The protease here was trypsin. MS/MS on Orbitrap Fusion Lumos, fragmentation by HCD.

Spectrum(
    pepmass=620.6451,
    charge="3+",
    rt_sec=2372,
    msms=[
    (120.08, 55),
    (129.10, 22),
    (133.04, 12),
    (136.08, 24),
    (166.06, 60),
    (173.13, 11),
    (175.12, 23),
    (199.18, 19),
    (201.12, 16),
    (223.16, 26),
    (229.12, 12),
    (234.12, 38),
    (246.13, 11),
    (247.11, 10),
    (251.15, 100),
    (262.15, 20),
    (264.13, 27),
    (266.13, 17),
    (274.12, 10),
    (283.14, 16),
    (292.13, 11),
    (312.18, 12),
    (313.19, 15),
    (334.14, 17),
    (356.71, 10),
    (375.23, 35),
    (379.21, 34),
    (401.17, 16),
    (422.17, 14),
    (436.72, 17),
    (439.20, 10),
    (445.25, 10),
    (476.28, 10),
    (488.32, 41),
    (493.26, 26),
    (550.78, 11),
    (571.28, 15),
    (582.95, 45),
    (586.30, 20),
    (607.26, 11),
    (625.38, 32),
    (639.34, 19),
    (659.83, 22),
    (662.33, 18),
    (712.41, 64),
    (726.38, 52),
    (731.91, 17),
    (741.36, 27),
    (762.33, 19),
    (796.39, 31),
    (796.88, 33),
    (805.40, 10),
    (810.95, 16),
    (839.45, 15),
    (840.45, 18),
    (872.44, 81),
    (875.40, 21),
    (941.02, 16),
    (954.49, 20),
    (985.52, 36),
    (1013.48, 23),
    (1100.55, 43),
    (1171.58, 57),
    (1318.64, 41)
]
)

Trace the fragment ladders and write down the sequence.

With m/z 620.6451 and charge 3+, the precursor has a neutral mass of 1858.913 Da.

The y ions, taken from the C-terminus, build up from water plus a proton (19.018):
y1 175.12: +156.10 = R
y2 262.15: +87.03 = S
y3 375.23: +113.08 = L/I
y4 488.32: +113.09 = L/I
y5 625.38: +137.06 = H
y6 712.41: +87.03 = S
y7 872.44: +160.03 = C(+57.02)
y8 985.52: +113.08 = L/I
y9 1100.55: +115.03 = D
y10 1171.58: +71.03 = A
y11 1318.64: +147.06 = F
Subtracting the last y ion from MH+: 541.28 = a gap that this step does not resolve

b series (read from the N-terminus; start 1.007, a proton):
b2 251.15: +250.14 = possibly H + L/I
b3 379.21: +128.06 = Q
b? 875.40: +496.19 = a gap that this step does not resolve

Across the two ladders, b 379.21 to the complement of y 1318.64: 163.08 = Y

Result: <250.14>QYFADLC(cam)SHLLSR, incomplete where a mass is shown. Leu and Ile weigh the same, so both are written L.

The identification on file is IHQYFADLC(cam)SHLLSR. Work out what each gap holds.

Gap 250.14 -> IH (250.143)
Whole peptide: calculated 1858.915 Da, measured 1858.913.

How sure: confident
Interpreted peaks: imm(F) = 120.08 | imm(C(cam)) = 133.04 | imm(Y) = 136.08 | LS-28 internal = 173.13 | y(1) = 175.12 | LS internal = 201.12 | a(2) = 223.16 | DL internal = 229.12 | b(2) = 251.15 | y(2) = 262.15 | QY-28 internal = 264.13 | HQ internal = 266.13 | QY internal = 292.13 | y(5)^2 = 313.19 | FAD internal = 334.14 | y(6)^2 = 356.71 | y(3) = 375.23 | b(3) = 379.21 | y(7)^2 = 436.72 | QYF internal = 439.20 | y(4) = 488.32 | y(8)^2 = 493.26 | y(9)^2 = 550.78 | y(14)^3 = 582.95 | y(10)^2 = 586.30 | y(5) = 625.38 | y(11)^2 = 659.83 | y(6) = 712.41 | y(12)^2 = 741.36 | y(13)-18^2 = 796.39 | y(13)-17^2 = 796.88 | y(13)^2 = 805.40 | y(7) = 872.44 | b(7) = 875.40 | y(8) = 985.52 | y(9) = 1100.55 | y(10) = 1171.58 | y(11) = 1318.64